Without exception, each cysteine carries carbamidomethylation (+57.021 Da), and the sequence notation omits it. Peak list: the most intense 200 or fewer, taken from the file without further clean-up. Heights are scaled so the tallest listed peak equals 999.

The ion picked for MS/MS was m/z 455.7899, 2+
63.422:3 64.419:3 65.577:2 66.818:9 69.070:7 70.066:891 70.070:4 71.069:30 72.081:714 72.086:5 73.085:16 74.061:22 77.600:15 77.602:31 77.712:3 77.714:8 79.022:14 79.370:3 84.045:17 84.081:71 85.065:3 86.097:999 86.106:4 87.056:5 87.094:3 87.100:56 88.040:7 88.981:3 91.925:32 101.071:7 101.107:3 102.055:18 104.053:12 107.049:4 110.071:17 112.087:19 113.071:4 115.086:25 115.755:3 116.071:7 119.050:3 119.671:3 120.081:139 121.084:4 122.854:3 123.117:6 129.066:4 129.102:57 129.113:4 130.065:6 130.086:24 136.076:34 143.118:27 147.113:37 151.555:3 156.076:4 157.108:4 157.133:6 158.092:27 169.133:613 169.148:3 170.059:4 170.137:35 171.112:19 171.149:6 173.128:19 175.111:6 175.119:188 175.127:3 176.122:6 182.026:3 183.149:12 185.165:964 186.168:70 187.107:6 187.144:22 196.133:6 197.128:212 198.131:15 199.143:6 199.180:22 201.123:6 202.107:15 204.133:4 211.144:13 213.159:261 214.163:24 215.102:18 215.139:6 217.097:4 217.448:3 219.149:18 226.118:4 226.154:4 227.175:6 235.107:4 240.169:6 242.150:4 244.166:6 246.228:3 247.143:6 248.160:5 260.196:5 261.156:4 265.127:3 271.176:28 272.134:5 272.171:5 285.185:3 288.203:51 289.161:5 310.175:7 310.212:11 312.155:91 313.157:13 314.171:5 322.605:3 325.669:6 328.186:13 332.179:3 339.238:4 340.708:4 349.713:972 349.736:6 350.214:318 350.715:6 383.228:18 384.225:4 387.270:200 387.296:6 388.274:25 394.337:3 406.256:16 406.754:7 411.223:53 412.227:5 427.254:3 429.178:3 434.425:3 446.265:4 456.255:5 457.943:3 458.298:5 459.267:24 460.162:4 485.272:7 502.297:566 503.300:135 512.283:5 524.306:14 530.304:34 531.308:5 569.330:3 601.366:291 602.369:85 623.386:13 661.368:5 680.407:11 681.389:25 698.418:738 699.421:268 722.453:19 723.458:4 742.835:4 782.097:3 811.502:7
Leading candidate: VIPVDVLR 99%
PTMs: none; Molecular formula: C42H75N11O11; Theoretical neutral mass: 909.5648 Da; Precursor error: +0.5 ppm; Explained intensity: 88%; Species: Tepidimicrobium xylanilyticum; Observed mass: 909.565 Da
Peak annotations: 86.097 = L/I immonium, 349.713 = y6²⁺, 185.165 = a2, 70.066 = P immonium, 698.418 = y6, 72.081 = V immonium, 169.133 = internal PV-CO, 502.297 = y4, 350.214 = y6²⁺ isotope, 601.366 = y5, 699.421 = y6 isotope, 213.159 = b2, 197.128 = internal PV, 387.270 = y3, 175.119 = y1, 503.300 = y4 isotope, 312.155 = internal PVD, 602.369 = y5 isotope, 186.168 = a2 isotope, 411.223 = internal PVDV, 288.203 = y2, 170.137 = internal PV-CO isotope, 71.069 = P immonium isotope, 271.176 = y2-NH3, 158.092 = y1-NH3, 388.274 = y3 isotope, 681.389 = y6-NH3, 214.163 = b2 isotope, 112.087 = R-NH3 immonium, 215.102 = internal VD, 73.085 = V immonium isotope, 406.256 = y7²⁺, 198.131 = internal PV isotope, 524.306 = b5, 211.144 = internal IP, 328.186 = internal DVL, 313.157 = internal PVD isotope, 183.149 = internal IP-CO, 310.212 = b3, 680.407 = y6-H2O, 406.754 = y7²⁺ isotope, 811.502 = y7, 485.272 = y4-NH3, 88.040 = D immonium, 350.715 = y6²⁺ 2nd isotope, 176.122 = y1 isotope, 187.107 = internal VD-CO, 314.171 = internal VDV, 412.227 = internal PVDV isotope, 340.708 = y6-H2O²⁺, 157.108 = y1-H2O, 129.113 = R immonium, 427.254 = internal VDVL

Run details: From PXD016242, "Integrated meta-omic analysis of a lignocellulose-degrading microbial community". The peptides come from proteins digested with trypsin. These are HCD spectra acquired on Q Exactive.